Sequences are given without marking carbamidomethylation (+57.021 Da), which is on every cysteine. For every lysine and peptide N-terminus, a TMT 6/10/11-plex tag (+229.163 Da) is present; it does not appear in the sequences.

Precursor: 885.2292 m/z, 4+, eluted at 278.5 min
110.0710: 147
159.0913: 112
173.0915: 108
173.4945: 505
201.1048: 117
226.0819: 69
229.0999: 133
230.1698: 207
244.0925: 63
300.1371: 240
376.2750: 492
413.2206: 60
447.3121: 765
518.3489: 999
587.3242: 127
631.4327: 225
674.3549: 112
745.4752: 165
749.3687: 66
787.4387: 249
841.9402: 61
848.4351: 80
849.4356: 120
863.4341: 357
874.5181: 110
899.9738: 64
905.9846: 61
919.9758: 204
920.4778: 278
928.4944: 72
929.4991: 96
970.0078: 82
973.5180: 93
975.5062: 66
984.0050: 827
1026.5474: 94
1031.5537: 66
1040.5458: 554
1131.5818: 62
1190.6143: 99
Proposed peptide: LEDSLWTGLTDQHIQIPMAITAENLAAK [0.99]
Modified residues: only the fixed ones
Molecular formula: C152[13C]8H259N37[15N]2O48S
Theoretical neutral mass: 3536.8955 Da
Share of listed intensity explained: 81%
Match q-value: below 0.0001
Protein's organism: Sus scrofa
Measured neutral mass: 3536.888 Da
Identified fragments: 376.2750 is y1+, 447.3121 is y2+, 518.3489 is y3+, 631.4327 is y4+, 745.4752 is y5+, 874.5181 is y6+, 587.3242 is b3+, 674.3549 is b4+, 787.4387 is b5+, 973.5180 is b6+, 1131.5818 is b8+, 863.4341 is b13++, 919.9758 is b14++, 984.0050 is b15++, 1040.5458 is b16++, 173.0915 is int. TA, 201.1048 is int. PM-CO, 229.0999 is int. PM, 244.0925 is int. DQ, 300.1371 is int. PMA, 413.2206 is int. IPMA, 110.0710 is imm(H), 159.0913 is imm(W), 230.1698 is intact tag, 920.4778 is b14++ 13C

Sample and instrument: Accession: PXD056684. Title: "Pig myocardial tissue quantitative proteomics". Source organism: Sus scrofa domesticus. Sample details: strain: Large White; material: myocardial tissue. Proteins were proteolysed with trypsin. Mass spectrometer Orbitrap Fusion, fragmentation HCD.